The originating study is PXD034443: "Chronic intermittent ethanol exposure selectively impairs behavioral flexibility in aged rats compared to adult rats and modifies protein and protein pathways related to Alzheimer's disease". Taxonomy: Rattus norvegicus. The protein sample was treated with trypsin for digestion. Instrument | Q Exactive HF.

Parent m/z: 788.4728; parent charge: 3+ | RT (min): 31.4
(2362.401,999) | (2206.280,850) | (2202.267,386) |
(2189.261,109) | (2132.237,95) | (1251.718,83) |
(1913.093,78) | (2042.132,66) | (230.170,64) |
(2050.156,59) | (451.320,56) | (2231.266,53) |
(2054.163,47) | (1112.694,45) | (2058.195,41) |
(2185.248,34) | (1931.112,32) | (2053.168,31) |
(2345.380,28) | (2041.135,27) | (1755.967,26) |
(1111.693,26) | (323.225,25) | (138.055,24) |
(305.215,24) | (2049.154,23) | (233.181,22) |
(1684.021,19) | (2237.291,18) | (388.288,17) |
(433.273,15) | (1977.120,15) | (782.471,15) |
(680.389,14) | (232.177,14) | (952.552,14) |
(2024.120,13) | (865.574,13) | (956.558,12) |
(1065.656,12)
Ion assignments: y1+ at 451.32 | y3+ at 680.39 | y4+ at 1112.69 | b1+ at 433.27 | b2+ at 865.57 | b4+ at 1065.66 | b6+ at 1251.72 | b7+ at 1684.02 | b9+ at 1913.09 | p-H2O+++ at 782.47 | tag ion at 305.22
Rank 1: [+304.2071]-QK[+304.2071]AEADK[+304.2071]NDK[+304.2071] 90%
Mods: a TMTpro tag on the N-terminus, a TMTpro tag on K2, a TMTpro tag on K7 and a TMTpro tag on K10
Formula: C78[13C]28H179N19[15N]8O31
Calculated monoisotopic mass: 2362.3962 Da
Error: +0.1 ppm
Explained intensity: 11%
Residues whose order the peaks leave open: A3-E4, A5-D6, N8-D9